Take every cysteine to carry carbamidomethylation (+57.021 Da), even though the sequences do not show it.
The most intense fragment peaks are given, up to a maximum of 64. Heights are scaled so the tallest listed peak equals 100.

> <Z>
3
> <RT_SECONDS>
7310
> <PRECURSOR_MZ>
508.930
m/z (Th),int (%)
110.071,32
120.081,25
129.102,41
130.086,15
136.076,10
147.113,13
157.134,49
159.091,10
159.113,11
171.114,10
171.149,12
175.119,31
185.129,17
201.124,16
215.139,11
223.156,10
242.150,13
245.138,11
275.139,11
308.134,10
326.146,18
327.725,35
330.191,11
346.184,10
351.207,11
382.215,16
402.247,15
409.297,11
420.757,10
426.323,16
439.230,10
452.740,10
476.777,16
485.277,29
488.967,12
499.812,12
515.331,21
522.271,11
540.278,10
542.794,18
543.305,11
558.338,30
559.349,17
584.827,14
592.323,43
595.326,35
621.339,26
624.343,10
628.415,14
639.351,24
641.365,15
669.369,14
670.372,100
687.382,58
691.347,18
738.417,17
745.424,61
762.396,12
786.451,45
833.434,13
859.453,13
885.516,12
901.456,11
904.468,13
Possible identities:
* HTVAAWPAVCSGLR	0.90
Share of listed intensity explained: 10%
Bond coverage: 4 of 13
Observed mass: 1523.768 Da
Stretches of unproven order: H1-W6, V9-L13
Fragment assignments: {"175.12": "y1 +R", "691.35": "y6", "346.18": "y6++", "762.40": "y7 +A", "859.45": "y8 +P", "110.07": "imm H", "159.09": "imm W"}
Likely interfering peptide: TSHITVVVESRPAK [z=3] - y1 147.11, b3 326.15, b4 439.23, b5 540.28, y5 558.34, b6 639.35, y6 687.38, b7 738.42, y7 786.45, y8 885.52

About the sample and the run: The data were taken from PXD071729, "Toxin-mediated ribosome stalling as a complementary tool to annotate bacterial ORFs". The analysed material came from Mycobacterium tuberculosis H37Rv. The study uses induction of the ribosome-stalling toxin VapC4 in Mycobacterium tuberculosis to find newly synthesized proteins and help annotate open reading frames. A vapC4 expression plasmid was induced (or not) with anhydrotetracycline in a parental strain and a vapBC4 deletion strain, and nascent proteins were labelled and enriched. Proteins were cut into peptides with trypsin. The instrument in this experiment was Orbitrap Eclipse.